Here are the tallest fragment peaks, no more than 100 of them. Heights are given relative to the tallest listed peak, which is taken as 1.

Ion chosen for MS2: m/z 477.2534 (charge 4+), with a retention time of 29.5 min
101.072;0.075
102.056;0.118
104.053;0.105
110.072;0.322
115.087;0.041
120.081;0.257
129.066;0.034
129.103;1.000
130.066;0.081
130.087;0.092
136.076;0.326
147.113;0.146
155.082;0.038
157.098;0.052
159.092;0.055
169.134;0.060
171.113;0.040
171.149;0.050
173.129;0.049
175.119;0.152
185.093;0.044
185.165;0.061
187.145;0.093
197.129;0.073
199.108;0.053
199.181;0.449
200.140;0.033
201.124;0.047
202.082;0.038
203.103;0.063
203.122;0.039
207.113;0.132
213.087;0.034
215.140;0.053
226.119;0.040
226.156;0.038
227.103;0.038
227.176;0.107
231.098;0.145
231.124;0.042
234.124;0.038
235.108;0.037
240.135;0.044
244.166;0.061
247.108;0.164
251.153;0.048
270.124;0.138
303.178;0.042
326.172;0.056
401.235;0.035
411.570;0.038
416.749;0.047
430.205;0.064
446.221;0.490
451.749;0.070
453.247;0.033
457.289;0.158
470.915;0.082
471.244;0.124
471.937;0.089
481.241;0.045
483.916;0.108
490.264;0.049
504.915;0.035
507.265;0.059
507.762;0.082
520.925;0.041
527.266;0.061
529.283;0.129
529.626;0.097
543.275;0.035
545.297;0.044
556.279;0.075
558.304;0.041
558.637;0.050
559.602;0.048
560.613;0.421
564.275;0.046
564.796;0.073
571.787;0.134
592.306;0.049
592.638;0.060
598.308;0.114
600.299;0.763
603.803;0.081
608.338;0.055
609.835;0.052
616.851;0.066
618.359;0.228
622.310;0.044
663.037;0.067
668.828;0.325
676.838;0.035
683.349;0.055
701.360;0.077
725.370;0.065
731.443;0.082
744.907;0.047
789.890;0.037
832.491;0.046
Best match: LLTEIHGGAGGPSGRAEAGR (secure)
Modified residues: none
Chemical formula: C79H132N28O27
Calculated mass: 1904.9817 Da
Precursor error: +1.5 ppm
From protein: Ubiquitin-conjugating enzyme E2 S (UBE2S, Q16763)
Residues: 150-169
Taxon: Homo sapiens
Fragment ions: 102.056 is immonium E, 110.072 is immonium H, 175.119 is y1, 199.181 is a2, 227.176 is b2, 303.178 is y3, 446.221 is y15³⁺, 481.241 is int TEIH, 483.916 is y16³⁺, 507.762 is y11²⁺, 543.275 is y12²⁺, 560.613 is y18³⁺, 571.787 is y13²⁺, 598.308 is y19³⁺, 600.299 is y14²⁺, 668.828 is y15²⁺, 725.370 is y16²⁺, 789.890 is y17²⁺

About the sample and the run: Species: Homo sapiens. Conditions of this sample: strain: K562; material: cytoplasmic fraction; extract: total protein; method: nanoLC-MS/MS Q Exactive Plus, data-dependent; fraction: unfractionated. Proteins were digested with trypsin. The spectra were recorded with HCD fragmentation.